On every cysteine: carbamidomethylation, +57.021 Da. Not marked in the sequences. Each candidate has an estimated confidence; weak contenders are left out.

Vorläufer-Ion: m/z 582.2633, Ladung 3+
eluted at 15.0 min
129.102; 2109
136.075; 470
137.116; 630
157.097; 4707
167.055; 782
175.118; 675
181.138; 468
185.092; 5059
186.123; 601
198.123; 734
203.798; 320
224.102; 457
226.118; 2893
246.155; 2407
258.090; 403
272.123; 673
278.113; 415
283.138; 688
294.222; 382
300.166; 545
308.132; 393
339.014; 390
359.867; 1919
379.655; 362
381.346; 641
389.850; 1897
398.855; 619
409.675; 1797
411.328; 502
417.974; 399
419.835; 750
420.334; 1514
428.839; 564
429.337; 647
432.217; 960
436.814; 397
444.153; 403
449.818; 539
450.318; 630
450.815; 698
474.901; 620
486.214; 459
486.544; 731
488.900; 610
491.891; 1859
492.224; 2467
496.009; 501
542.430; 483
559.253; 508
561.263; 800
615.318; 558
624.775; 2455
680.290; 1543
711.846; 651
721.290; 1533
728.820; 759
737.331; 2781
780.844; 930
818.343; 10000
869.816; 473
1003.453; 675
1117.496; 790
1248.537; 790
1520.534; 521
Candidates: {"SPSPQMNGKPCEGEAR": "99%"}
PTMs: only the fixed ones
Formula: C69H113N23O26S2
Calculated mass: 1743.7669 Da
Error: +0.7 ppm
Intensity explained: 66%
Backbone bonds with an ion: 11 of 15
From protein: Thrombospondin-1 (THBS1, P07996)
Location: 464-479
Taxon: Homo sapiens
Observed mass: 1743.768 Da
Residues whose order the peaks leave open: S1-P2, P4-Q5, G8-K9, G13-E14
Ions assigned:
129.102; 2109 none
136.075; 470 none
137.116; 630 none
157.097; 4707 a2
167.055; 782 none
175.118; 675 y1
181.138; 468 none
185.092; 5059 b2
186.123; 601 internal-GK
198.123; 734 internal-PQ-CO
203.798; 320 none
224.102; 457 none
226.118; 2893 internal-PQ
246.155; 2407 y2
258.090; 403 internal-PC
272.123; 673 b3
278.113; 415 none
283.138; 688 none
294.222; 382 none
300.166; 545 internal-NGK
308.132; 393 none
339.014; 390 none
359.867; 1919 none
379.655; 362 none
381.346; 641 none
389.850; 1897 none
398.855; 619 none
409.675; 1797 y7 2+
411.328; 502 none
417.974; 399 none
419.835; 750 none
420.334; 1514 none
428.839; 564 none
429.337; 647 none
432.217; 960 y4
436.814; 397 none
444.153; 403 internal-PCEG
449.818; 539 none
450.318; 630 none
450.815; 698 none
474.901; 620 none
486.214; 459 none
486.544; 731 none
488.900; 610 none
491.891; 1859 y13 3+
492.224; 2467 y13 3+ M+1
496.009; 501 none
542.430; 483 none
559.253; 508 y10 2+
561.263; 800 y5
615.318; 558 none
624.775; 2455 y11 2+
680.290; 1543 y12-NH3 2+
711.846; 651 none
721.290; 1533 y6
728.820; 759 y13-NH3 2+
737.331; 2781 y13 2+
780.844; 930 y14 2+
818.343; 10000 y7
869.816; 473 none
1003.453; 675 y9
1117.496; 790 y10
1248.537; 790 y11
1520.534; 521 none

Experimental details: Sample organism: Homo sapiens. Conditions of this sample: strain: MDA-MB-231; material: conditioned medium (secretome); method: SILAC, Q Exactive. Fragmented by HCD.